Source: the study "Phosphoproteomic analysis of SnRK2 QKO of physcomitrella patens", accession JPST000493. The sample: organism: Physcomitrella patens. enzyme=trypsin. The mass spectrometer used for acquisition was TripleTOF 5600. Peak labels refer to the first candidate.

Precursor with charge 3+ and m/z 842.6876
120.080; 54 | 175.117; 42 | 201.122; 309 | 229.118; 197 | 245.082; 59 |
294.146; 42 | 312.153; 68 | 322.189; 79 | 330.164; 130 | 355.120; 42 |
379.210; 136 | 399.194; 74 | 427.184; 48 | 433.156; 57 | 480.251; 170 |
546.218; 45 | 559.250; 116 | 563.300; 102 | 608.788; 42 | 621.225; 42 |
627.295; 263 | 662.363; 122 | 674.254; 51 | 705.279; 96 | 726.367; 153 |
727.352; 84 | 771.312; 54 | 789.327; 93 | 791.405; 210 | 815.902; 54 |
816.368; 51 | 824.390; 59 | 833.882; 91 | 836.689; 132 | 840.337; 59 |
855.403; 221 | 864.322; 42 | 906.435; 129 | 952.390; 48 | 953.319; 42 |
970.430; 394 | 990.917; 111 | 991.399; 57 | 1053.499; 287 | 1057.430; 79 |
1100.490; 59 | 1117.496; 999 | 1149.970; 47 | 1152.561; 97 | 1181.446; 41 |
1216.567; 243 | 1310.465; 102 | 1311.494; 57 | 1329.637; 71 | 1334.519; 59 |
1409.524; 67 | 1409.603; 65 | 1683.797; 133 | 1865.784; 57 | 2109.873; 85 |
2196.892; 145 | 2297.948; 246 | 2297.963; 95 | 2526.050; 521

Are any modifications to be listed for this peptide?
Yes, it is modified: glutathionylation on C9 and oxidation on M16.

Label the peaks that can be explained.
{"y1": 175.117, "y2": 322.189, "y3": 379.210, "y4": 480.251, "y5": 627.295, "y6": 726.367, "y7": 855.403, "y8": 970.430, "y9": 1117.496, "y9^2+": 559.250, "y10": 1216.567, "y10^2+": 608.788, "y11": 1329.637, "y14": 1865.784, "y15^2+": 990.917, "y16": 2109.873, "y17": 2196.892, "y18": 2297.948, "b2": 229.118, "b3": 330.164, "b8": 789.327, "b10": 1310.465, "y6-CH4SO": 662.363, "y7-CH4SO": 791.405, "y8-CH4SO": 906.435, "y9-CH4SO": 1053.499, "y9-NH3": 1100.490, "y10-CH4SO": 1152.561, "b3-H2O": 312.153, "b4-H2O": 399.194, "b8-H2O": 771.312, "a2": 201.122, "p-H2O^3+": 836.689, "p": 2526.050, "int. TSED": 433.156, "Imm-F": 120.080}

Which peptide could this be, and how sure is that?
DLTSEDGAC(+305.07)LVFDEVM(+15.99)TGFR (confidence 90%)

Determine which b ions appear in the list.
b2, b3, b8 and b10.